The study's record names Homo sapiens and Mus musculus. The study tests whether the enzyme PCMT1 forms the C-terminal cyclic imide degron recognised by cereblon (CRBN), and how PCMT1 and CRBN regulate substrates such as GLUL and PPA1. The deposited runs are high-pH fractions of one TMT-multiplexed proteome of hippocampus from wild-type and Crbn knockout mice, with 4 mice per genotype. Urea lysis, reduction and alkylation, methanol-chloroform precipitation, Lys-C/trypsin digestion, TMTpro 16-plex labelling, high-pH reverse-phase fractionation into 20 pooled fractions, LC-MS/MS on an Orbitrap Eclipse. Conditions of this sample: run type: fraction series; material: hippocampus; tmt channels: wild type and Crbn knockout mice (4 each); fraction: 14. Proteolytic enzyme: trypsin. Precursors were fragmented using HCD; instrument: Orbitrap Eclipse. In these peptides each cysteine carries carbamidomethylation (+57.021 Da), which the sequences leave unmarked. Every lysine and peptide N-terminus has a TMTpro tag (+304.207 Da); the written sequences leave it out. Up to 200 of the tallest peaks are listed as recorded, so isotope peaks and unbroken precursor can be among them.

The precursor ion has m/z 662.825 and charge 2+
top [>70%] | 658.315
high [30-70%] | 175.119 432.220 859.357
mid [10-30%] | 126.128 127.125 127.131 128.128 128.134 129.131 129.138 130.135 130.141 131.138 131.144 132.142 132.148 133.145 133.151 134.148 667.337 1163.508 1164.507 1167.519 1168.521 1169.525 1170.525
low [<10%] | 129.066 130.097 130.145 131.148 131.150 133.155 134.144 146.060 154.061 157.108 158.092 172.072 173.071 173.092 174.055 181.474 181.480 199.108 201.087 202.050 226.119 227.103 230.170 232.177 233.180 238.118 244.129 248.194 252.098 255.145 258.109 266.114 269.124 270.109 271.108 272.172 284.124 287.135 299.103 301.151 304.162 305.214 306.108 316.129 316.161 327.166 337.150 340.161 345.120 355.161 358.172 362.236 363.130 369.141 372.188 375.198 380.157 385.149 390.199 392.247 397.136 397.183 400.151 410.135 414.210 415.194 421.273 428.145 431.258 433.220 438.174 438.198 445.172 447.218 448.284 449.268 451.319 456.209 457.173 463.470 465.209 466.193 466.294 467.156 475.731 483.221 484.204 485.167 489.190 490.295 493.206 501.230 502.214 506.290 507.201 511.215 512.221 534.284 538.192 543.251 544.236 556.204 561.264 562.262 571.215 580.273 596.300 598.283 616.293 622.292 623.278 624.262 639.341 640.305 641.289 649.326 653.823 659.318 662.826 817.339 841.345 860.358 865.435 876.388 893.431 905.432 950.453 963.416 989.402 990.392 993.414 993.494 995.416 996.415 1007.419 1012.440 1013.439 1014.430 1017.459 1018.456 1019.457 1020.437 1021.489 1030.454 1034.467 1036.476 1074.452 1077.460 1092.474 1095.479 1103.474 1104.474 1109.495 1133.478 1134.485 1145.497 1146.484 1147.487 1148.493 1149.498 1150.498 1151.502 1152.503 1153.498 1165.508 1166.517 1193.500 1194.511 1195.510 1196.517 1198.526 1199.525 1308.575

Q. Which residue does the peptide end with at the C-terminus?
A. Arginine (R)

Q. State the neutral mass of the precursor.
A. It is 1323.635 Da, since (m/z − 1.00728) × 2 gives that value.

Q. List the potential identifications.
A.
1. GSW(diox)PEGAER | 0.90

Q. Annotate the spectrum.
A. 126.128 = reporter; 127.125 = reporter; 127.131 = reporter; 128.128 = reporter; 128.134 = reporter; 129.066 = int. GA; 129.131 = reporter; 129.138 = reporter; 130.135 = reporter; 130.141 = reporter; 130.145 = reporter; 131.138 = reporter; 131.144 = reporter; 131.148 = reporter; 131.150 = reporter; 132.142 = reporter; 132.148 = reporter; 133.145 = reporter; 133.151 = reporter; 133.155 = reporter; 134.144 = reporter; 134.148 = reporter; 157.108 = y1-H2O; 158.092 = y1-NH3; 173.092 = int. AE-CO; 175.119 = y1; 199.108 = int. PE-CO; 201.087 = int. AE; 227.103 = int. PE; 258.109 = int. EGA; 266.114 = int. PEG-H2O; 284.124 = int. PEG; 287.135 = y2-NH3; 304.162 = y2; 305.214 = tag ion; 306.108 = int. SW(diox); 316.129 = int. W(diox)P; 355.161 = int. PEGA; 358.172 = y3-NH3; 362.236 = b1; 375.198 = y3; 414.210 = y4-H2O; 415.194 = y4-NH3; 421.273 = a2; 431.258 = b2-H2O; 432.220 = y4; 433.220 = y4 iso1; 445.172 = int. W(diox)PE; 449.268 = b2; 484.204 = int. PEGAE; 543.251 = y5-H2O; 544.236 = y5-NH3; 561.264 = y5; 562.262 = y5 iso1; 639.341 = a3; 640.305 = y6-H2O; 641.289 = y6-NH3; 649.326 = b3-H2O; 653.823 = p-H2O^2+; 658.315 = y6; 659.318 = y6 iso1; 662.826 = p^2+; 667.337 = b3; 859.357 = y7-NH3; 860.358 = y7-NH3 iso1; 865.435 = a5; 876.388 = y7; 893.431 = b5; 950.453 = b6; 963.416 = y8; 993.494 = a7; 1021.489 = b7

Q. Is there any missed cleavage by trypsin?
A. No missed cleavages.

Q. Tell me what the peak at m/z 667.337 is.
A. m/z 667.337 is b3: the first 3 residues (GSW), charge 1+.